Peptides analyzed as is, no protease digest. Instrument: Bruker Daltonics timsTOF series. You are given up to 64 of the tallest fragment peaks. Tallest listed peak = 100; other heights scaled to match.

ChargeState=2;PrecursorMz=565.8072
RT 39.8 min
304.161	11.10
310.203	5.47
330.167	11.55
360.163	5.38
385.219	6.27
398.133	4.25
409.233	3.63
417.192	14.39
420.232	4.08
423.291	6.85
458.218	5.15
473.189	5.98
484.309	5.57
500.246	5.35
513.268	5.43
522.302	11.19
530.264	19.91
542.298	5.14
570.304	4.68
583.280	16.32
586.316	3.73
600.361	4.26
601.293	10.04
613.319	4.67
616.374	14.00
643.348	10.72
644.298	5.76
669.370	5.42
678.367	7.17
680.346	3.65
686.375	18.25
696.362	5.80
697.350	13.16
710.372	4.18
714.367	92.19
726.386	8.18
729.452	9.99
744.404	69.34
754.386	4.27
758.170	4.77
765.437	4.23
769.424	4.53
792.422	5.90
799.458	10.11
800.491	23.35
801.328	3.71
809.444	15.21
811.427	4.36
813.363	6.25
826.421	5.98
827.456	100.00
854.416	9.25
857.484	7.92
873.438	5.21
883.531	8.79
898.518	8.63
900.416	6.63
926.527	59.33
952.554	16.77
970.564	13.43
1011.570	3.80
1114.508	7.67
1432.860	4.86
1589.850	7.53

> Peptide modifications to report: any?
Modifications to report: none.

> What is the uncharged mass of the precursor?
Applying (m/z − 1.00728) × 2 yields 1129.600 Da.

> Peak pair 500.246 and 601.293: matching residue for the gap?
The distance between the peaks is 101.047, which fits the residue mass of threonine (T), 101.048.

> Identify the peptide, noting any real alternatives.
KQQDTLIVW (99%)

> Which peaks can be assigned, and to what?
827.456: b7
714.367: b6
926.527: b8
686.375: a6
583.280: b5-H2O
809.444: b7-H2O
697.350: b6-NH3
330.167: internal DTL
304.161: y2
799.458: a7
601.293: b5
385.219: b3
696.362: b6-H2O
500.246: b4
458.218: internal QDTL

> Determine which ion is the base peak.
You are looking at b7 at m/z 827.456, which corresponds to the first 7 residues (KQQDTLI), charge 1+.

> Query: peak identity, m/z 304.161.
Peak m/z 304.161 -> y2: the last 2 residues (VW), charge 1+.